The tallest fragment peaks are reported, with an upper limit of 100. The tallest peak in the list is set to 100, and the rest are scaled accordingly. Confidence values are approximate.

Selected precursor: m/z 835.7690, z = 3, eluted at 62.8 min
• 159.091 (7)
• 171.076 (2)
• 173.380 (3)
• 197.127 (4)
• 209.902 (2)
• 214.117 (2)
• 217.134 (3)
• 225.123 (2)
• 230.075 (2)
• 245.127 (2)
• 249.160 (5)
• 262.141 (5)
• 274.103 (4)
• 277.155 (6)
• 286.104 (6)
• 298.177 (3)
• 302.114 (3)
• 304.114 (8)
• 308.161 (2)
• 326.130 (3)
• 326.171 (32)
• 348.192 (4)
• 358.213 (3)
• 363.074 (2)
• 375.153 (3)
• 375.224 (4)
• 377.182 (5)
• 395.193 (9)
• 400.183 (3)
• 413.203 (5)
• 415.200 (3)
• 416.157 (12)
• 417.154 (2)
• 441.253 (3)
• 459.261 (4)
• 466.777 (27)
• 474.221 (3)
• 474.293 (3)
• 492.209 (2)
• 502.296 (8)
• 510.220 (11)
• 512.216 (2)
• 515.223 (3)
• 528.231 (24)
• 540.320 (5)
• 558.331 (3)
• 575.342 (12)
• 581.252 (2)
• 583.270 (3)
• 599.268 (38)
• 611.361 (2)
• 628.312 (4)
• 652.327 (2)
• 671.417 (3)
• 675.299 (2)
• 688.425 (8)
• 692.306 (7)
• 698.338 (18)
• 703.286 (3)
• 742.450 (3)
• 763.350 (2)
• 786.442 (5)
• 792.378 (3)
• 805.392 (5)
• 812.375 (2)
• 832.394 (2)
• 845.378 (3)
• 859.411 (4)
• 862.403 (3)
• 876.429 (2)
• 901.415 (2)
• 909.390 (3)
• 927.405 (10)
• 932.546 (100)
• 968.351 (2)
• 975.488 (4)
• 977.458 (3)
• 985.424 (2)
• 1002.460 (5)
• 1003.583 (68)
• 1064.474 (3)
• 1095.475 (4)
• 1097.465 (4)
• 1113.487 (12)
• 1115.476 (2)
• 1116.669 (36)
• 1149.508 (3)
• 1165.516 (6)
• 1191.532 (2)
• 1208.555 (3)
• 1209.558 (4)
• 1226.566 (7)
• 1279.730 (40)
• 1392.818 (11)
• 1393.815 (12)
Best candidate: [-17.0265]-QITSDAVNDWLYIAPFITVIDK - 99%
Molecular formula: C118H177N25O35; Theoretical neutral mass: 2504.2839 Da; Error: +0.5 ppm; Protein match: Heme-binding protein A (hbpA, A0A0D8FTQ9); Protein positions: 468-489
Fragment ions: 932.55 [y8] | 1003.58 [y9] | 1279.73 [y11] | 599.27 [b6] | 1116.67 [y10] | 326.17 [b3] | 466.78 [y8^2+] | 528.23 [b5] | 698.34 [b7] | 1113.49 [b10] | 416.16 [NDW internal] | 1393.82 [y12 13C] | 575.34 [y5] | 510.22 [b5-18] | 1392.82 [y12] | 927.41 [b9] | 395.19 [b4-18] | 304.11 [TSD internal] | 502.30 [y9^2+] | 688.43 [y6] | 1226.57 [b11] | 159.09 [imm W] | 286.10 [TSD-18 internal] | 277.16 [LY internal] | 249.16 [LY-28 internal] | 262.14 [y2] | 413.20 [b4] | 459.26 [PFIT internal] | 375.22 [y3] | 274.10 [SDA internal] | 348.19 [YIA internal] | 1209.56 [b11-18 13C] | 1095.48 [b10-18] | 197.13 [a2] | 558.33 [PFITV internal] | 217.13 [PF-28 internal] | 909.39 [b9-18] | 671.42 [PFITVI internal] | 415.20 [DWL internal] | 358.21 [PFI internal] | 375.15 [TSDA internal] | 400.18 [DAVN internal] | 1208.56 [b11-18] | 474.29 [y4] | 302.11 [DW internal] | 298.18 [a3] | 515.22 [VNDW internal] | 581.25 [b6-18] | 214.12 [VN internal] | 812.38 [b8] | 245.13 [PF internal] | 308.16 [b3-18] | 230.08 [ND internal] | 225.12 [b2]

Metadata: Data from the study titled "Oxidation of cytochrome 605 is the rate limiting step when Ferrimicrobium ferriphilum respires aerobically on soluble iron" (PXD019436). Sample organism: Ferrimicrobium acidiphilum DSM 19497. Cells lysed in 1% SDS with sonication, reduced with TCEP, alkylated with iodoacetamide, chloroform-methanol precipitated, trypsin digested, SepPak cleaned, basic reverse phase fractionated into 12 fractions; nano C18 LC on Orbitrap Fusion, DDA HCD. The sample: strain: DSM 19497; material: cells. Protease for the digest: trypsin. Setup: Orbitrap Fusion, HCD.